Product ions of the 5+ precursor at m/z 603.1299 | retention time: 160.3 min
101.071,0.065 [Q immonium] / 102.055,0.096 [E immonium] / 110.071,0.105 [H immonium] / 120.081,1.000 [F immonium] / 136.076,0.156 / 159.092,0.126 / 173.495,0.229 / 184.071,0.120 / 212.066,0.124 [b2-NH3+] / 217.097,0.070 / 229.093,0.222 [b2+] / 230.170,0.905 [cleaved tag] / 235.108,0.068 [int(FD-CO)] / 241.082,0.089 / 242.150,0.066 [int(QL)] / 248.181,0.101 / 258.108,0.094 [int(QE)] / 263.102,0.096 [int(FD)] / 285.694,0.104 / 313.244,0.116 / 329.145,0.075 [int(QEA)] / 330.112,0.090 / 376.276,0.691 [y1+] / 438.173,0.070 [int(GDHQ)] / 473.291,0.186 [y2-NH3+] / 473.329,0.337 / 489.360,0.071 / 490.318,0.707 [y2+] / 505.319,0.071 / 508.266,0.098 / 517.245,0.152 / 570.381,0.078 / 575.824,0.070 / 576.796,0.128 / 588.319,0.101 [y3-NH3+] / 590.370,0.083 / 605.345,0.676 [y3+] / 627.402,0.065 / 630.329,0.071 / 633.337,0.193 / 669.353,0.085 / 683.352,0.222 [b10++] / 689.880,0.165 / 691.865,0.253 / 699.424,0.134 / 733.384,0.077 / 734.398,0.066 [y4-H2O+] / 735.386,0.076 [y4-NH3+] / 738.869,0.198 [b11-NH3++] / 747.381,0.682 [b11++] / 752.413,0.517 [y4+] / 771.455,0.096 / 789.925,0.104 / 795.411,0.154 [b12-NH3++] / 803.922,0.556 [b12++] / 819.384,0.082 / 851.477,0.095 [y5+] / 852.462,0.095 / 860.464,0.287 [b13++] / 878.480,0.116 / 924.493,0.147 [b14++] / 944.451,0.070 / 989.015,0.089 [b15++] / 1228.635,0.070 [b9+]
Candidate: NNIDK[+229.1629]LEGDHQLIQEALVFDNK[+229.1629] (confident, 99%)
Modified residues: a TMT 6/10/11-plex tag on K5 and a TMT 6/10/11-plex tag on K22; Calculated monoisotopic mass: 3010.6129 Da; Share of listed intensity explained: 69%; Cleavages seen: 13 of 21; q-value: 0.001; Protein match: Actinin alpha 2 (ACTN2, A0A8D1QD64); Position in protein: 690-711; Organism: Sus scrofa

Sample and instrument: The material is from Sus scrofa domesticus. Protein cleavage by trypsin. Instrument: Orbitrap Fusion; fragmentation: HCD.